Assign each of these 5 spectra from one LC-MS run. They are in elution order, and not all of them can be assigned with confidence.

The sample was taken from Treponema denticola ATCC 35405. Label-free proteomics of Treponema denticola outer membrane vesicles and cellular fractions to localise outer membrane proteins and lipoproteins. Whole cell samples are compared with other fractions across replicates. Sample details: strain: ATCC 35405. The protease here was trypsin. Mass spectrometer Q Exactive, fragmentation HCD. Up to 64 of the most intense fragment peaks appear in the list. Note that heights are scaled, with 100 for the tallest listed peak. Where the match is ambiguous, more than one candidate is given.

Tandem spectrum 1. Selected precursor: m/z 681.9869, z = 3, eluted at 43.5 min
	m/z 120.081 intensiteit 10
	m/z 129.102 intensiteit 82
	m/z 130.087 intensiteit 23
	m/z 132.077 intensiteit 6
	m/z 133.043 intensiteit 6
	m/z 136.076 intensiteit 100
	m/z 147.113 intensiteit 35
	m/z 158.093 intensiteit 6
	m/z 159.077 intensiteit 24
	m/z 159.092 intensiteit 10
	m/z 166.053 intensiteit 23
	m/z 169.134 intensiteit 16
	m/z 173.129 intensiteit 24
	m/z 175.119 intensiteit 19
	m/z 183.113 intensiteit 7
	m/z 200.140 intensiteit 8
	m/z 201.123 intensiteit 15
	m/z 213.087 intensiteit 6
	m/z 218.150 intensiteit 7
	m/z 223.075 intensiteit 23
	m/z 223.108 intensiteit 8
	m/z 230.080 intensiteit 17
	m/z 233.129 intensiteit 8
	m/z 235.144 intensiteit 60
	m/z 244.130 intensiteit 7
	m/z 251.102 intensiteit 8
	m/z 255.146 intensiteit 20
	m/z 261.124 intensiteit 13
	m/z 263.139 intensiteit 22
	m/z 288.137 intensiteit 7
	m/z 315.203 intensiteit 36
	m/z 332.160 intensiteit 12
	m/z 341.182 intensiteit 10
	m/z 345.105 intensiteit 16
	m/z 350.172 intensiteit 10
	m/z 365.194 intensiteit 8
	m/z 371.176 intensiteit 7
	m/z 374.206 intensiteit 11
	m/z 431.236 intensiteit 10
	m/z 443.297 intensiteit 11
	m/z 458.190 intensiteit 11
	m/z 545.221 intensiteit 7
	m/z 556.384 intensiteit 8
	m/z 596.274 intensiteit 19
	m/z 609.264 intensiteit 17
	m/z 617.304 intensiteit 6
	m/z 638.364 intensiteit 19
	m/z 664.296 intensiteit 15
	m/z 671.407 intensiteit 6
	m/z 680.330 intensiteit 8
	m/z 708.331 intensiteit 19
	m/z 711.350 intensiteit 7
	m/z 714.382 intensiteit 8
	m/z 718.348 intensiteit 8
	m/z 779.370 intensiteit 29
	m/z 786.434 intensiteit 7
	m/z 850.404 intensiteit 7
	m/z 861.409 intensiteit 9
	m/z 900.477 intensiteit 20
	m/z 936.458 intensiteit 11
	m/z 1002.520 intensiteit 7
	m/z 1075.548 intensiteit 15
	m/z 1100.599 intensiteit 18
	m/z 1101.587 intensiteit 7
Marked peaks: 136.08 imm. Y, 159.08 y2-CH4SO, 166.05 y1, 200.14 a3, 223.08 y2, 341.18 int. PDK, 365.19 b4, 374.21 int. PYL, 596.27 y5, 609.26 b6, 708.33 b7, 714.38 int. PDKPYL, 718.35 y14²⁺, 779.37 b8, 850.40 b9, 936.46 y8
Assignment: AGVHEDVAAGSNPDKPYLGM(+15.99) [high, 90%]

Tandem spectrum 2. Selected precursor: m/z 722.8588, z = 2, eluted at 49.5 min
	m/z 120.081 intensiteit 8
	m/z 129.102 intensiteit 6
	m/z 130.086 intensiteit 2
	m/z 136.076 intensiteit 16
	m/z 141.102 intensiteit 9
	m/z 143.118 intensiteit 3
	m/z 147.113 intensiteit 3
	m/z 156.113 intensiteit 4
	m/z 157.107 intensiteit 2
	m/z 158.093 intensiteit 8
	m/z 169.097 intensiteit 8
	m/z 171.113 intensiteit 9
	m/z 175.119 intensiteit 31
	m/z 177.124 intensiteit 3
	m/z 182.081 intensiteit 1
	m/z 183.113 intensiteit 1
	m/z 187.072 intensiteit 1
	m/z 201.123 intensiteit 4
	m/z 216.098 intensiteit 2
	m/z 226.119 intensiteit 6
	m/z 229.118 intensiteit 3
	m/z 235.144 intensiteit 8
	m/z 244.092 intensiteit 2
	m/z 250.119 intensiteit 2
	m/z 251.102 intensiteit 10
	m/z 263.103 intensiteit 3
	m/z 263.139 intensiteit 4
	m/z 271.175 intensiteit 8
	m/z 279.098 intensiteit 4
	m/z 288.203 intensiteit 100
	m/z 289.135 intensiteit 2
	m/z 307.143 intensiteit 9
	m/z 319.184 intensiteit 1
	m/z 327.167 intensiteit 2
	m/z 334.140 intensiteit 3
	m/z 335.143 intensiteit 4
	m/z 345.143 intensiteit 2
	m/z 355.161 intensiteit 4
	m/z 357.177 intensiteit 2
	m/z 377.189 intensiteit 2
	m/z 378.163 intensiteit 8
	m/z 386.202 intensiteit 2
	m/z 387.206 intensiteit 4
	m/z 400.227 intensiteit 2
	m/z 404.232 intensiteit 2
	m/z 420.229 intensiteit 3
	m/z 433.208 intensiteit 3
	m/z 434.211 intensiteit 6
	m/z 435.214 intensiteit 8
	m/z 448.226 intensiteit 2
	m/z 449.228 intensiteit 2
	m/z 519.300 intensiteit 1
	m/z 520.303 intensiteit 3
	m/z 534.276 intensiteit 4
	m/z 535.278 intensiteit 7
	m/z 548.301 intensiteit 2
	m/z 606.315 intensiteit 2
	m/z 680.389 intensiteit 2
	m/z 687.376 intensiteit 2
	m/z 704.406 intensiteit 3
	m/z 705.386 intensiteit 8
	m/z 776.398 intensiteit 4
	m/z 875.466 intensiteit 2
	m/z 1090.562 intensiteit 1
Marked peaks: 129.10 y1-H2O, 130.09 y1-NH3, 141.10 a2, 147.11 y1, 169.10 b2, 226.12 b3, 289.14 y2-H2O, 307.14 y2, 327.17 a4, 355.16 b4, 420.23 y3, 776.40 y7, 875.47 y8, 1090.56 y10
Assignment: (+26.02)-AAGESQVGGELIC(+57.02)K [low, 40%]

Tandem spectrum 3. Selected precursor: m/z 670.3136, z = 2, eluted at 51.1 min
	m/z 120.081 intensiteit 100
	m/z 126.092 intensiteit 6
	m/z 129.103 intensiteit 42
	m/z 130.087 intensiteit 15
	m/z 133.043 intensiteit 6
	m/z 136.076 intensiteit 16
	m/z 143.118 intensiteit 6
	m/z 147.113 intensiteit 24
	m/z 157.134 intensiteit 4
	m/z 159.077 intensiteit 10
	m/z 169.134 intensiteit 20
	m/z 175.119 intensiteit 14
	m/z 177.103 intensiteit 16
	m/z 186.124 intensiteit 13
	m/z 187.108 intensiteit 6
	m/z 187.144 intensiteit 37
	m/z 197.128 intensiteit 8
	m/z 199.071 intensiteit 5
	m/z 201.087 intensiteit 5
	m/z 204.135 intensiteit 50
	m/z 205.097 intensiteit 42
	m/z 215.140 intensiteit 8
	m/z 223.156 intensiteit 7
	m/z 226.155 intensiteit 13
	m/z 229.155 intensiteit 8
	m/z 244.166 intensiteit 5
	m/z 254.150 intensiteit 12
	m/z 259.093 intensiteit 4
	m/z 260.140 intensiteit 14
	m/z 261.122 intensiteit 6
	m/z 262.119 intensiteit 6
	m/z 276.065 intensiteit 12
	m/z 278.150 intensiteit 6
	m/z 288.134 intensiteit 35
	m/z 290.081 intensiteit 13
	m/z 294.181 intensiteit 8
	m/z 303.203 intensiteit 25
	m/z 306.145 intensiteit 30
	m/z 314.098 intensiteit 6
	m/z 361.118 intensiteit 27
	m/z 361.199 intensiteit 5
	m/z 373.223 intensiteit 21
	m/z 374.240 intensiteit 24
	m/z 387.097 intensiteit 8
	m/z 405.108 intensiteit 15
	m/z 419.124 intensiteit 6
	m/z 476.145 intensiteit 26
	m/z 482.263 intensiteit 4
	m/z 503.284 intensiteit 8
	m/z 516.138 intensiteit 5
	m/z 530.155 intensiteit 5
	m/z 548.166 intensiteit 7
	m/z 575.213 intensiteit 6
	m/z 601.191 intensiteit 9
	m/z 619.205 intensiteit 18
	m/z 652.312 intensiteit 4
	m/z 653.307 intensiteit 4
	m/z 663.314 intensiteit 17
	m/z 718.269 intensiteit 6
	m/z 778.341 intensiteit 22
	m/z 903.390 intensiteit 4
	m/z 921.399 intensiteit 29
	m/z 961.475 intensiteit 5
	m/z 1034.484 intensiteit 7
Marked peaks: 120.08 imm. F, 129.10 y1-H2O, 130.09 y1-NH3, 133.04 imm. C(cam), 147.11 y1, 159.08 int. GT, 177.10 a2, 186.12 y2-H2O, 187.11 y2-NH3, 187.14 int. TI-CO, 197.13 int. TI-H2O, 201.09 int. EA, 204.14 y2, 205.10 b2, 215.14 int. TI, 259.09 int. E(+14.02)D, 276.07 int. DC(+57.02), 278.15 a3, 288.13 b3-H2O, 290.08 int. C(+57.02)E, 303.20 y3, 306.15 b3, 361.12 int. C(+57.02)EA, 374.24 y4, 387.10 int. DC(+57.02)E-H2O, 405.11 int. DC(+57.02)E, 419.12 int. E(+14.02)DC(+57.02), 476.15 int. DC(+57.02)EA, 503.28 y5, 548.17 int. E(+14.02)DC(+57.02)E, 663.31 y6, 778.34 y7, 903.39 y8-H2O, 921.40 y8, 1034.48 y9
Assignment: FGTIE(+14.02)DC(+57.02)EAVGK [high, 90%]

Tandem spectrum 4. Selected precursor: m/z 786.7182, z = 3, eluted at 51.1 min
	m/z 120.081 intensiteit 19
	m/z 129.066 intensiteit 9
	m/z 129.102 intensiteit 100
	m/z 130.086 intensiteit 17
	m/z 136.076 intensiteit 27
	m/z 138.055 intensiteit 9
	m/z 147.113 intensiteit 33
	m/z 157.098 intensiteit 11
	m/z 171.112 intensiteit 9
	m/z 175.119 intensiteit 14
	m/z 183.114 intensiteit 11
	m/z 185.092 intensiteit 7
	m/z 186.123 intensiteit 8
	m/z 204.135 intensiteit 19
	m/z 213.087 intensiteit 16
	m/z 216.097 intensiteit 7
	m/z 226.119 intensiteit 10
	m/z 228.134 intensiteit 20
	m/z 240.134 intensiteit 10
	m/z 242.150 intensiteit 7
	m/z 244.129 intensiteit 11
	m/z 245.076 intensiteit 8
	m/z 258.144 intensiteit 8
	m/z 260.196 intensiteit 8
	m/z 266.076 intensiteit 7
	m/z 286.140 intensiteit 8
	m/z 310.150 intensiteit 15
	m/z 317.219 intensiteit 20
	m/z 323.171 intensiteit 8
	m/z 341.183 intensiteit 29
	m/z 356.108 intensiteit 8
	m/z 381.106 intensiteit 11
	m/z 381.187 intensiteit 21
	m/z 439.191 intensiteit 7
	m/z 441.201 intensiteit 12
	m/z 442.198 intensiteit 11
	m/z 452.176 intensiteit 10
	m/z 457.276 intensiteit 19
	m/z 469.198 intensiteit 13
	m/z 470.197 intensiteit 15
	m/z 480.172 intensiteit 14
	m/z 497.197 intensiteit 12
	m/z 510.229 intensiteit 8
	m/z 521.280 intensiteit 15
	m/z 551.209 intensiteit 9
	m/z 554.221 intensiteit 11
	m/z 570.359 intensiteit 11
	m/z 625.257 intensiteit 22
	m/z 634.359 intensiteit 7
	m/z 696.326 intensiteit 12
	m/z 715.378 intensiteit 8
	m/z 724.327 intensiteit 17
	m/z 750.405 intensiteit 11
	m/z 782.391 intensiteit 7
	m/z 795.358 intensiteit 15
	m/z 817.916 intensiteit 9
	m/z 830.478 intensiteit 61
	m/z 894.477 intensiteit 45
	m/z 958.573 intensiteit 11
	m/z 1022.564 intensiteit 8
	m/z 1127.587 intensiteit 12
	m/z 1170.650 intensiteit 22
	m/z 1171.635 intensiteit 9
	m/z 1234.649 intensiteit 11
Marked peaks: 129.07 b2, 129.10 y1-H2O, 130.09 y1-NH3, 136.08 imm. Y, 147.11 y1, 216.10 int. AGS, 228.13 b3, 242.15 int. VAA, 260.20 y2, 286.14 int. DVA, 310.15 int. GVH(+15.99), 317.22 y3, 341.18 int. PDK, 381.19 b4, 439.19 int. GVH(+15.99)E, 457.28 y5-CH4SO, 497.20 int. VH(+15.99)ED, 510.23 b5, 521.28 y5, 570.36 y6-CH4SO, 625.26 b6, 634.36 y6, 696.33 a7, 724.33 b7, 782.39 y15²⁺, 795.36 b8, 817.92 y16²⁺, 830.48 y8-CH4SO, 894.48 y8, 958.57 y9-CH4SO, 1022.56 y9, 1170.65 y11-CH4SO, 1234.65 y11
Assignment: AGVH(+15.99)EDVAAGSNPDKPYLGM(+15.99)GLK [moderate, 70%]

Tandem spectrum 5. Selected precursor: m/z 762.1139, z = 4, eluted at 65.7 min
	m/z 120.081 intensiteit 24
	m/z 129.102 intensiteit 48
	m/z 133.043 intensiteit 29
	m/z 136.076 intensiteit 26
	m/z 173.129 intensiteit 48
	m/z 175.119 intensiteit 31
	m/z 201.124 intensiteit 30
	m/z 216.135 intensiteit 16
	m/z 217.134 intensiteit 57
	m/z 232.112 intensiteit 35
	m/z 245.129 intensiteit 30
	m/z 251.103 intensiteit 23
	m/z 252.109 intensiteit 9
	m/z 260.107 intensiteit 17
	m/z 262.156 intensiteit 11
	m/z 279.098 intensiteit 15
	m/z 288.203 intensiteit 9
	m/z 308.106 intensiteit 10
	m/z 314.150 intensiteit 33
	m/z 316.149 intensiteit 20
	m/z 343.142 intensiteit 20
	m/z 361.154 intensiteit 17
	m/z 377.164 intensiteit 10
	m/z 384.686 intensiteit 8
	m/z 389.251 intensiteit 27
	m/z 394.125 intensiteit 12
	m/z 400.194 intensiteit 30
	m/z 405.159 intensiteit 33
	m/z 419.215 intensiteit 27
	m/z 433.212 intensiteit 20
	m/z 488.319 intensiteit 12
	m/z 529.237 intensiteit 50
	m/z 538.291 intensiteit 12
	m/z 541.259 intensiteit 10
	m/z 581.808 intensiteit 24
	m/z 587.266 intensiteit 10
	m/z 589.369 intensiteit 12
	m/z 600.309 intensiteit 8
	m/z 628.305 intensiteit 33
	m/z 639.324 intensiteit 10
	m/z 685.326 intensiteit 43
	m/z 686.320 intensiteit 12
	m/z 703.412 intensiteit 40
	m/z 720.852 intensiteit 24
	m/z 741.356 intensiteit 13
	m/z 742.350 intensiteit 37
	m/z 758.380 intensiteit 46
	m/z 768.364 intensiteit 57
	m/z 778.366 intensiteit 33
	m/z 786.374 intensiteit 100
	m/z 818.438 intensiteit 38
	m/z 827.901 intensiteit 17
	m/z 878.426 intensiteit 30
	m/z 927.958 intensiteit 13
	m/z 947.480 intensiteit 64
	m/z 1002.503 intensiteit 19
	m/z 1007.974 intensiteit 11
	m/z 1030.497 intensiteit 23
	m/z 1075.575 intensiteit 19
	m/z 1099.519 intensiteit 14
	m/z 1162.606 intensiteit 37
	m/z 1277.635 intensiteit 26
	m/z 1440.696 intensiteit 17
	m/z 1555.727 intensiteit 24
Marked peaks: 120.08 imm. F, 133.04 imm. C(cam), 136.08 imm. Y, 173.13 int. VT-CO, 175.12 y1, 201.12 int. VT, 216.14 int. SK, 217.13 int. PF-CO, 232.11 int. C(+57.02)V-CO, 245.13 int. PF, 251.10 int. DY-CO, 260.11 int. C(+57.02)V, 279.10 int. DY, 288.20 y2, 308.11 int. FC(+57.02), 316.15 int. TVD, 343.14 int. C(+57.02)VT-H2O, 361.15 int. C(+57.02)VT, 384.69 b7-H2O²⁺, 389.25 y3, 394.13 int. DYD, 400.19 b3, 405.16 int. PFC(+57.02), 433.21 b8-H2O²⁺, 488.32 y4, 529.24 b4, 538.29 y9²⁺, 581.81 y10²⁺, 589.37 y5, 600.31 a5, 628.31 b5, 639.32 y11²⁺, 685.33 b6, 703.41 y6, 720.85 y12²⁺, 758.38 a7, 768.36 b7-H2O, 778.37 y13²⁺, 786.37 b7, 818.44 y7, 827.90 y14²⁺, 878.43 y15²⁺, 927.96 y16²⁺, 947.48 y8, 1002.50 a9, 1007.97 y17²⁺, 1030.50 b9, 1075.58 y9, 1162.61 y10, 1277.64 y11, 1440.70 y12, 1555.73 y13
Assignment: RQDEVGTPFC(+57.02)VTVDYDSKEDNTVTLR as its M+1 isotope [very high, 99%]